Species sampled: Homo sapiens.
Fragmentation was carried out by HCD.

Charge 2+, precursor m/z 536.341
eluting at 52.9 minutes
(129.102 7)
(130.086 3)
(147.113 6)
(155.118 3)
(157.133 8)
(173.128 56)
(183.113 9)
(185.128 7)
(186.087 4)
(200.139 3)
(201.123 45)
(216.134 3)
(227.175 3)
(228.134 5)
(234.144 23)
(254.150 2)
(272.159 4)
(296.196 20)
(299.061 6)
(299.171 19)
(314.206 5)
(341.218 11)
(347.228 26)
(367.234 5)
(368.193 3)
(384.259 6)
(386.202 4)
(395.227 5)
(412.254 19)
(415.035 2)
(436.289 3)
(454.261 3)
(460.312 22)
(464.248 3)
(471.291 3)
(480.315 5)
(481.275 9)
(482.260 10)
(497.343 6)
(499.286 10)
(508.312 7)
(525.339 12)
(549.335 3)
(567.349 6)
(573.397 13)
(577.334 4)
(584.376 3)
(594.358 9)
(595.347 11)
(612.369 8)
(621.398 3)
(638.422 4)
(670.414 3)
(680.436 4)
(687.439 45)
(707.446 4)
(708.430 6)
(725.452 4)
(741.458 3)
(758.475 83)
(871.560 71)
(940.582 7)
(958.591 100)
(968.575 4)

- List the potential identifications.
  ISLANLLLSK (0.99)

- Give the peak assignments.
  129.102: y1-H2O, 130.086: y1-NH3, 147.113: y1, 157.133: int(LA-CO), 173.128: a2, 183.113: b2-H2O, 185.128: int(LA), 186.087: int(AN), 200.139: int(NL-CO), 201.123: b2, 216.134: y2-H2O, 227.175: int(LL), 228.134: int(NL), 234.144: y2, 254.150: int(SLA-H2O), 272.159: int(SLA), 296.196: b3-H2O, 299.171: int(LAN), 314.206: b3, 341.218: int(NLL), 347.228: y3, 367.234: b4-H2O, 386.202: int(SLAN), 412.254: int(LANL), 460.312: y4, 471.291: y9-NH3^2, 481.275: b5-H2O, 482.260: b5-NH3, 499.286: b5, 573.397: y5, 584.376: a6, 594.358: b6-H2O, 595.347: b6-NH3, 612.369: b6, 670.414: y6-NH3, 687.439: y6, 707.446: b7-H2O, 708.430: b7-NH3, 725.452: b7, 758.475: y7, 871.560: y8, 940.582: y9-H2O, 958.591: y9

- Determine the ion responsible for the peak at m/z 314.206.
  The signal at m/z 314.206 corresponds to b3, namely the first 3 residues (ISL), charge 1+.

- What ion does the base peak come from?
  The m/z 958.591 peak is y9, meaning the last 9 residues (SLANLLLSK), charge 1+.

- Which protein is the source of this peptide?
  Porphobilinogen deaminase (HMBS, P08397), residues 336 to 345.

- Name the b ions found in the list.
  b2, b3, b5, b6 and b7.